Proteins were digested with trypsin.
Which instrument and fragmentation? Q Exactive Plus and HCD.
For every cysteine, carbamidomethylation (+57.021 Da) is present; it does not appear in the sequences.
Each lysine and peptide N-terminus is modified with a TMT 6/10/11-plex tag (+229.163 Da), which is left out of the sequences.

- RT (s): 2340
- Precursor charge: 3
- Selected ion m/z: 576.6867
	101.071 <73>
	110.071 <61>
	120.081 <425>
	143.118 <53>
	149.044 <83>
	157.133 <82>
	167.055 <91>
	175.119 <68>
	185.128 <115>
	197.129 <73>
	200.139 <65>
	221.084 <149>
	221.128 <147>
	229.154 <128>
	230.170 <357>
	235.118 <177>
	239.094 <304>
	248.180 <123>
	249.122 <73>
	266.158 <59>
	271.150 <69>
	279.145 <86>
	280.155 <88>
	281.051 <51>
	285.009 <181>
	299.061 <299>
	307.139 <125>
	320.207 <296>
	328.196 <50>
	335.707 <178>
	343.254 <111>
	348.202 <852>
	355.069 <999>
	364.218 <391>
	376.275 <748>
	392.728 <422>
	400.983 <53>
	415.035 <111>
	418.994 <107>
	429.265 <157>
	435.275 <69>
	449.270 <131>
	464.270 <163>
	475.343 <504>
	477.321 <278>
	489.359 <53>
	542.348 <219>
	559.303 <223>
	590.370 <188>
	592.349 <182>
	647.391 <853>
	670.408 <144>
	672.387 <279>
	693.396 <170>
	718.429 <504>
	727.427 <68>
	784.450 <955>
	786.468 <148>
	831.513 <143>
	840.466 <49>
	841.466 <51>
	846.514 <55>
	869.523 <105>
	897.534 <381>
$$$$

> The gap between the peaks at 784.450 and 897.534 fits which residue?
The separation is 113.084, consistent with leucine or isoleucine (L/I) at residue mass 113.084.

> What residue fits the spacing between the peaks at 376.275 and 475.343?
The gap equals 99.068 and corresponds to valine (V), which has a residue mass of 99.068.

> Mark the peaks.
376.28 y1 +K, 475.34 y2 +V, 590.37 y3 +D, 647.39 y4 +G, 718.43 y5 +A, 831.51 y6 +L, 429.27 b3 +GAA, 542.35 b4 +I, 670.41 b5 +Q, 727.43 b6 +G, 784.45 b7 +G, 897.53 b8 +I, 101.07 Imm-Q, 230.17 cleaved tag

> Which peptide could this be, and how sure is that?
{"GAAIQGGILAGDVK": 0.99}

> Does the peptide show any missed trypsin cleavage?
None.

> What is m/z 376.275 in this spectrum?
The signal at m/z 376.275 is annotated y1: the last residue (K), charge 1+.

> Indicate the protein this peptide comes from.
Chaperone protein DnaK (dnaK, A0A6P1ZEN0), residues 368 to 381.